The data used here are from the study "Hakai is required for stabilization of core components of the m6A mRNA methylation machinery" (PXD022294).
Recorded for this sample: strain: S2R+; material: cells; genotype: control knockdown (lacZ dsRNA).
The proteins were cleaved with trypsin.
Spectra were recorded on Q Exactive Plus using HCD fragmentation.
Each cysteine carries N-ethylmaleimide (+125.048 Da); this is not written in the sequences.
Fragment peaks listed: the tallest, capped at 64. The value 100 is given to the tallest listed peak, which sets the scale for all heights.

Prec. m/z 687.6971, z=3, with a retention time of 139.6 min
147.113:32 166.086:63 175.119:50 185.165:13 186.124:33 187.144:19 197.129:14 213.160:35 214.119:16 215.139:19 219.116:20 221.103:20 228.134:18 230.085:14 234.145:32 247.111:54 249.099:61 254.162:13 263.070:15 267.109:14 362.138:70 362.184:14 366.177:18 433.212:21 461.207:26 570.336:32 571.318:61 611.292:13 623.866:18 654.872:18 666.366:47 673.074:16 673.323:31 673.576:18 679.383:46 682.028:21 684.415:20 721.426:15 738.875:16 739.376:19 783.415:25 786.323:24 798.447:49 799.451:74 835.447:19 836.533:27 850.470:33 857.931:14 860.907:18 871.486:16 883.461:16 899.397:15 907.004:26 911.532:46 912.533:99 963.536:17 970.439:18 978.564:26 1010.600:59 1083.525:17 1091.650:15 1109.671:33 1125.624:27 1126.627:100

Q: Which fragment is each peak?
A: 147.113 y(1), 234.145 y(2), 666.366 parent-CH4SO^3+, 682.028 parent-NH3^3+, 721.426 y(6), 786.323 b(7), 850.470 y(7), 857.931 b(15)^2+, 871.486 y(15)^2+, 907.004 y(16)^2+, 970.439 b(9), 978.564 y(8), 1083.525 b(10), 1091.650 y(9)

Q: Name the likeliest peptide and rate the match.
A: TM(+15.99)AHNSQIALKEFLNISK (prob. 0.99)

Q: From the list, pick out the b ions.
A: b7, b9, b10 and b15.

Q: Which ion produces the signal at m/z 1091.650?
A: m/z 1091.650 is due to y(9), that is, the last 9 residues (LKEFLNISK), charge 1+.

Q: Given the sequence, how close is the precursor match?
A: m/z (calc) = 687.6981; error = -1.4 ppm.

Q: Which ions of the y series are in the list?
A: y1, y2, y6, y7, y8, y9, y15 and y16.